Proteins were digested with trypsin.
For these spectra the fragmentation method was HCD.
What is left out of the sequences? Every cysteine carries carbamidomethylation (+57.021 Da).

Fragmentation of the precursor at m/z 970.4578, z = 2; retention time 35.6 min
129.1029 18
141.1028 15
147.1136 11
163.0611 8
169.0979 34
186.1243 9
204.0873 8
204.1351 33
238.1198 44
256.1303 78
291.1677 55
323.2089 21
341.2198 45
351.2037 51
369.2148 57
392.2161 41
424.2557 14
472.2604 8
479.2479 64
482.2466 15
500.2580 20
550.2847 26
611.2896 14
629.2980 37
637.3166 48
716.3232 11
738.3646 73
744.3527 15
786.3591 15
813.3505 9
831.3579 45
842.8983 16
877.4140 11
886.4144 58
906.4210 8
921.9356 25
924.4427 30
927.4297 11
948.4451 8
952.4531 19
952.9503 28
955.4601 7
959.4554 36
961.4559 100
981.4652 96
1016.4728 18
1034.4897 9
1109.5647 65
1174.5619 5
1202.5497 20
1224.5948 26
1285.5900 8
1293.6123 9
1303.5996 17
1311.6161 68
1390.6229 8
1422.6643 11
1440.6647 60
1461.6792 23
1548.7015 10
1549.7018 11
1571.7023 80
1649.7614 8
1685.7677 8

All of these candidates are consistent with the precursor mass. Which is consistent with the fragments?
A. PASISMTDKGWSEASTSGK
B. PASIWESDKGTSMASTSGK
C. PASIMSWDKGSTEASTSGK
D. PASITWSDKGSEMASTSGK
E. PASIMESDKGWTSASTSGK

Candidate E, PASIMESDKGWTSASTSGK. Ion matches (b and y): 20 for A, 18 for B, 22 for C, 18 for D and 34 for E.

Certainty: very strong
What each peak is:
129.1029 y1-H2O
141.1028 a2
147.1136 y1
169.0979 b2
186.1243 y2-H2O
204.1351 y2
238.1198 b3-H2O
256.1303 b3
291.1677 y3
341.2198 a4
351.2037 b4-H2O
369.2148 b4
392.2161 y4
472.2604 a5
479.2479 y5
482.2466 b5-H2O
500.2580 b5
550.2847 y6
611.2896 b6-H2O
629.2980 b6
637.3166 y7
716.3232 b7
738.3646 y8
786.3591 y15 2+
813.3505 b8-H2O
831.3579 b8
842.8983 y16 2+
877.4140 y17-H2O 2+
886.4144 y17 2+
921.9356 y18 2+
924.4427 y9
959.4554 b9
961.4559 precursor-H2O 2+
981.4652 y10
1016.4728 b10
1109.5647 y11
1174.5619 a11
1202.5497 b11
1224.5948 y12
1285.5900 b12-H2O
1293.6123 y13-H2O
1303.5996 b12
1311.6161 y13
1390.6229 b13
1422.6643 y14-H2O
1440.6647 y14
1461.6792 b14
1548.7015 b15
1549.7018 b15 iso1
1571.7023 y15
1649.7614 b16